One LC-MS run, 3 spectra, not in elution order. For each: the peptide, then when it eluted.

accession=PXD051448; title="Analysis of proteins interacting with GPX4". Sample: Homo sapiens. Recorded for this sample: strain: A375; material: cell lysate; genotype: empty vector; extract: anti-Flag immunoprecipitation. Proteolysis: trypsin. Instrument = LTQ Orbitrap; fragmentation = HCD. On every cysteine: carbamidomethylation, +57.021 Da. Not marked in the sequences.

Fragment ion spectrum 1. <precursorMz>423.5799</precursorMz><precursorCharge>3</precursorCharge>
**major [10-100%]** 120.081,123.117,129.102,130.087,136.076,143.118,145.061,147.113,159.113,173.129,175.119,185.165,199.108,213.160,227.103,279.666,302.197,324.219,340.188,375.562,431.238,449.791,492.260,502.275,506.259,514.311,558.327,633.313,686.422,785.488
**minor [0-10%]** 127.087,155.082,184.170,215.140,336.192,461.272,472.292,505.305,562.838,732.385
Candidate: SGPELVKPGASVK
How sure: 99%
Labelled peaks: 129.102 y1-H2O; 558.327 y6; 147.113 y1; 375.562 y11(3+); 130.087 y1-NH3; 279.666 y6(2+); 686.422 y7; 145.061 b2; 340.188 internal PEL; 514.311 y10(2+); 785.488 y8; 449.791 y9(2+); 461.272 y5; 562.838 y11(2+); 505.305 y10-H2O(2+)
RT: 13.6 min

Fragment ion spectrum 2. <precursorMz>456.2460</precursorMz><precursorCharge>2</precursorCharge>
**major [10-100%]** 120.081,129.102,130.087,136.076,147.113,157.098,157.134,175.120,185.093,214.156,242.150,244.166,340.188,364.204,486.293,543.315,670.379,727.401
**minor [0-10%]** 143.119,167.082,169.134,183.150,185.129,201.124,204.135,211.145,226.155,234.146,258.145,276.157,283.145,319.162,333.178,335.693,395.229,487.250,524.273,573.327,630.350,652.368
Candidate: SPPGSLEPK
How sure: 99%
Labelled peaks: 244.166 y2; 486.293 y4; 129.102 y1-H2O; 147.113 y1; 185.093 b2; 130.087 y1-NH3; 157.098 a2; 340.188 internal LEP; 727.401 y7; 364.204 y7(2+); 630.350 y6; 573.327 y5; 258.145 internal GSL; 226.155 y2-H2O; 167.082 b2-H2O
RT: 18.6 min

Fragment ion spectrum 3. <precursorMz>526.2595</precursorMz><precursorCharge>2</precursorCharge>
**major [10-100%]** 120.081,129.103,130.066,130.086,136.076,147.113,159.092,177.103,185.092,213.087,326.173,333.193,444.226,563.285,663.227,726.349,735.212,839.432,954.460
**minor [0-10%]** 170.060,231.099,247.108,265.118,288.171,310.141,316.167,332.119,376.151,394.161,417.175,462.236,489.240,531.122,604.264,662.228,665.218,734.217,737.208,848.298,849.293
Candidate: PDIYTEWK
How sure: 99%
Labelled peaks: 136.076 imm(Y); 213.087 b2; 333.193 y2; 159.092 imm(W); 954.460 y7; 185.092 a2; 726.349 y5; 147.113 y1; 563.285 y4; 839.432 y6; 129.103 y1-H2O; 130.086 y1-NH3; 444.226 y3-H2O; 326.173 b3; 462.236 y3; 376.151 internal YTE-H2O; 316.167 y2-NH3; 231.099 internal TE; 394.161 internal YTE; 247.108 internal YT-H2O; 489.240 b4; 265.118 internal YT; 417.175 internal TEW
RT: 81.9 min